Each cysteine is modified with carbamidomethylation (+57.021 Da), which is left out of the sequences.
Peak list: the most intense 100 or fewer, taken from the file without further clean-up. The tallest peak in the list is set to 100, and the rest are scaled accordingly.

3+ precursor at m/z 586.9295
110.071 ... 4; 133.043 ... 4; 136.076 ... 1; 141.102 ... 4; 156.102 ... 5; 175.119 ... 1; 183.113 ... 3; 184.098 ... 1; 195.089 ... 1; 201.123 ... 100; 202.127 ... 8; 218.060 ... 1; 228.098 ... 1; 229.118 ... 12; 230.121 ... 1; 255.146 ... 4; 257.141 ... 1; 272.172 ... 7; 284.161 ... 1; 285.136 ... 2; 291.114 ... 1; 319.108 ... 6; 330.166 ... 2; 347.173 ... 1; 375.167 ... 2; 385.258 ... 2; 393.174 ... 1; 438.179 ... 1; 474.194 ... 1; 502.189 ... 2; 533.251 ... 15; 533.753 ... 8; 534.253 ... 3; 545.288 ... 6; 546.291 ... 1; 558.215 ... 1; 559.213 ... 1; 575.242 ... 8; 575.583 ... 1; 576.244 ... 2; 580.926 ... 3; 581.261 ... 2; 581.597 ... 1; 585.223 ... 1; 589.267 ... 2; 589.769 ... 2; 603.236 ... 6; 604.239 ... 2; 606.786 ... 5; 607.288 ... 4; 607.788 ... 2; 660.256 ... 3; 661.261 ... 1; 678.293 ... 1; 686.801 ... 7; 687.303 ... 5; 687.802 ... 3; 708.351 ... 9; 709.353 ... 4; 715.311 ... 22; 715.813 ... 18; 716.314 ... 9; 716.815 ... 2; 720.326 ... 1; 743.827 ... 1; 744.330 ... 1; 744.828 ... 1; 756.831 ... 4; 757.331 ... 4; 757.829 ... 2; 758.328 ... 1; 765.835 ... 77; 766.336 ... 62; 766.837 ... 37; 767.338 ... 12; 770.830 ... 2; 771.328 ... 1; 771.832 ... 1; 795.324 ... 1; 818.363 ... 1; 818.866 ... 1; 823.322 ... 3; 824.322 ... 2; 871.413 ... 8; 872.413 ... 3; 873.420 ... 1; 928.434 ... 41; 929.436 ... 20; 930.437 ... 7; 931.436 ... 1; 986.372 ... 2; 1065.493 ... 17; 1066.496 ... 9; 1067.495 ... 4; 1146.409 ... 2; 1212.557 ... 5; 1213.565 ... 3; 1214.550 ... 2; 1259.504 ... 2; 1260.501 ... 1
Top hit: DITGCFHGYYCLPR [99%]
Monoisotopic mass: 1757.7654 Da
Explained intensity: 89%
Bond coverage: 12 of 13
Annotated peaks: 110.071 [Imm-H], 133.043 [Imm-C(cam)], 136.076 [Imm-Y], 175.119 [y1], 195.089 [HG internal], 201.123 [a2], 202.127 [a2 isotope], 218.060 [GC internal], 229.118 [b2], 230.121 [b2 isotope], 255.146 [y2-NH3], 257.141 [FH-CO internal], 272.172 [y2], 285.136 [FH internal], 319.108 [TGC internal], 330.166 [b3], 385.258 [y3], 502.189 [GCFH internal], 533.251 [y8++], 533.753 [y8++ isotope], 534.253 [y8++ 2nd isotope], 545.288 [y4], 546.291 [y4 isotope], 580.926 [precursor-H2O+++], 581.261 [precursor-H2O+++ isotope], 581.597 [precursor-H2O+++ 2nd isotope], 606.786 [y9++], 607.288 [y9++ isotope], 607.788 [y9++ 2nd isotope], 678.293 [y10-NH3++], 686.801 [y10++], 687.303 [y10++ isotope], 687.802 [y10++ 2nd isotope], 708.351 [y5], 709.353 [y5 isotope], 715.311 [y11++], 715.813 [y11++ isotope], 716.314 [y11++ 2nd isotope], 716.815 [y11++ 3rd isotope], 756.831 [y12-H2O++], 757.331 [y12-H2O++ isotope], 757.829 [y12-H2O++ 2nd isotope], 758.328 [y12-H2O++ 3rd isotope], 765.835 [y12++], 766.336 [y12++ isotope], 766.837 [y12++ 2nd isotope], 767.338 [y12++ 3rd isotope], 871.413 [y6], 872.413 [y6 isotope], 873.420 [y6 2nd isotope], 928.434 [y7], 929.436 [y7 isotope], 930.437 [y7 2nd isotope], 931.436 [y7 3rd isotope], 1065.493 [y8], 1066.496 [y8 isotope], 1067.495 [y8 2nd isotope], 1212.557 [y9], 1213.565 [y9 isotope]

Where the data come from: Taxonomy: Lepeophtheirus salmonis. Sample conditions: material: cement (egg string material); time: adult female; extract: SDS-PAGE gel band at 100 kDa. Peptides were generated by digestion with trypsin. Note that the data were acquired on Orbitrap Eclipse with HCD fragmentation.